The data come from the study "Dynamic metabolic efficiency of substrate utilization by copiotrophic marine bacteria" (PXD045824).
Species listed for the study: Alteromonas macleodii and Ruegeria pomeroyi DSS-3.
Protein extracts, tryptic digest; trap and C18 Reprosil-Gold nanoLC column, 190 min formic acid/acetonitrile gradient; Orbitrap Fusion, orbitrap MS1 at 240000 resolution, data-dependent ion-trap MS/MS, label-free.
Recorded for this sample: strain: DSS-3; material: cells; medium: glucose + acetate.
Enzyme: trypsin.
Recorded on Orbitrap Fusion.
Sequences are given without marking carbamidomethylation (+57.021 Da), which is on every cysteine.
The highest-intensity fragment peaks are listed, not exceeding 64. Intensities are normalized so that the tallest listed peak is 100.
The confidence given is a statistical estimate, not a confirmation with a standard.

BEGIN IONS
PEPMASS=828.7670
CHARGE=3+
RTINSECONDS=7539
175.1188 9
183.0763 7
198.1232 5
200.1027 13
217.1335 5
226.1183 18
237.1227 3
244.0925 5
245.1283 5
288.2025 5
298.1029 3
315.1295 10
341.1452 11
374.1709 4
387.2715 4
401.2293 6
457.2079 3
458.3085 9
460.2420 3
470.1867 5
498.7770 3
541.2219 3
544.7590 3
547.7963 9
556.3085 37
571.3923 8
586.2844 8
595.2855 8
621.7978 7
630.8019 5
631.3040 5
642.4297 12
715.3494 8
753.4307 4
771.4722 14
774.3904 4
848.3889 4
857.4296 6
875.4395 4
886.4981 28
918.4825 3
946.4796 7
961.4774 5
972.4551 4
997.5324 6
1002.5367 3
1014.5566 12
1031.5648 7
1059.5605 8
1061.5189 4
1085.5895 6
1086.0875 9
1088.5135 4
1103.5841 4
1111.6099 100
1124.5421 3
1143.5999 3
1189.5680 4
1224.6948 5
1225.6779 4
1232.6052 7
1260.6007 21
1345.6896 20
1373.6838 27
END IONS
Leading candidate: AQDPFRPFETALPQDEALAVLR (prob. 99%)
Formula: C112H174N30O34; Calculated mass: 2483.2809 Da; Bond coverage: 16 of 21; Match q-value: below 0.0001; Protein: TldD/PmbA family protein (SPO3077, Q5LNX6); Position in protein: 2-23; Taxon: Ruegeria pomeroyi
Fragment ions: [(175.1188, "y1"), (183.0763, "b2-NH3"), (198.1232, "internal PQ-CO"), (200.1027, "b2"), (217.1335, "internal PF-CO"), (226.1183, "internal PQ"), (244.0925, "internal QD"), (245.1283, "internal PF"), (288.2025, "y2"), (298.1029, "b3-NH3"), (315.1295, "b3"), (341.1452, "internal QDP"), (374.1709, "internal PFE"), (387.2715, "y3"), (401.2293, "internal PFR"), (458.3085, "y4"), (470.1867, "internal PQDE"), (498.7770, "y9-H2O²⁺"), (541.2219, "internal PQDEA"), (544.7590, "b9²⁺"), (547.7963, "y10-NH3²⁺"), (556.3085, "y10²⁺"), (571.3923, "y5"), (586.2844, "b10-H2O²⁺"), (595.2855, "b10²⁺"), (621.7978, "b11-H2O²⁺"), (630.8019, "b11²⁺"), (631.3040, "b11²⁺ 13C"), (642.4297, "y6"), (715.3494, "b6"), (771.4722, "y7"), (774.3904, "internal PFRPFE"), (886.4981, "y8"), (997.5324, "y9-NH3"), (1014.5566, "y9"), (1085.5895, "y19²⁺"), (1086.0875, "y19²⁺ 13C"), (1088.5135, "b9"), (1111.6099, "y10"), (1189.5680, "b10"), (1224.6948, "y11"), (1232.6052, "a11"), (1260.6007, "b11"), (1345.6896, "a12"), (1373.6838, "b12")]